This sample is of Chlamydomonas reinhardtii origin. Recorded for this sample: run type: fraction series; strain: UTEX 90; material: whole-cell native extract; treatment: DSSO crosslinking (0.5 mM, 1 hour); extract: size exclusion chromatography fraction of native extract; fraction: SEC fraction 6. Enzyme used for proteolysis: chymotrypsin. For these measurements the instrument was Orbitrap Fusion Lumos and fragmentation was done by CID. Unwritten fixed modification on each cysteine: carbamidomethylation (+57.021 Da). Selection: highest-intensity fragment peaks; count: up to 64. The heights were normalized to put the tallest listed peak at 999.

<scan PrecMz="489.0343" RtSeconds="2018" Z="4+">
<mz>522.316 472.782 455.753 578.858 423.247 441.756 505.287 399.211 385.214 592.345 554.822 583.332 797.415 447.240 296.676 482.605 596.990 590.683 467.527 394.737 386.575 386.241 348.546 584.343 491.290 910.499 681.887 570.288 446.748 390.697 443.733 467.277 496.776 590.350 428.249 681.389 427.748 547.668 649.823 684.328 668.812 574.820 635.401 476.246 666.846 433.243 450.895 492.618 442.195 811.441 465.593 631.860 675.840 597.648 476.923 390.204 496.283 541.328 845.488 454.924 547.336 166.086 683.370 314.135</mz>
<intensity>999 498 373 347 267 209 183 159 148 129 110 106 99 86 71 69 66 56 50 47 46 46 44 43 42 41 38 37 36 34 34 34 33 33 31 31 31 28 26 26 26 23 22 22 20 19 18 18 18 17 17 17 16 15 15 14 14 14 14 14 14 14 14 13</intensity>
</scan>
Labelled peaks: 592.345 = y(5), 296.676 = y(5)++, 394.737 = y(7)++, 845.488 = y(8), 423.247 = y(8)++, 472.782 = y(9)++, 522.316 = y(10)++, 348.546 = y(10)+++, 578.858 = y(11)++, 386.241 = y(11)+++, 635.401 = y(12)++, 547.336 = y(15)+++, 590.350 = y(16)+++, 467.277 = y(17)++++, 314.135 = b(3), 442.195 = b(4), 570.288 = b(5), 684.328 = b(6), 797.415 = b(7), 399.211 = b(7)++, 910.499 = b(8), 455.753 = b(8)++, 505.287 = b(9)++, 554.822 = b(10)++, 583.332 = b(11)++, 631.860 = b(12)++, 681.389 = b(13)++, 390.204 = b(7)-H2O++, 390.697 = b(7)-NH3++, 446.748 = b(8)-H2O++, 447.240 = b(8)-NH3++, 496.283 = b(9)-H2O++, 496.776 = b(9)-NH3++, 574.820 = b(11)-NH3++, 386.575 = y(11)+++ M+1, 467.527 = y(17)++++ M+1, 590.683 = y(16)+++ M+1, 681.887 = b(13)++ M+1
Peptide candidates:
- SPEQKNILVVGPVPGKKY (prob. 99%)
Modifications: none | Molecular formula: C90H149N23O25 | Calculated mass: 1952.1095 Da | Precursor mass error: -0.7 ppm | Bonds covered: 13 of 17 | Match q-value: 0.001 | Taxon: Chlamydomonas reinhardtii | Observed mass: 1952.108 Da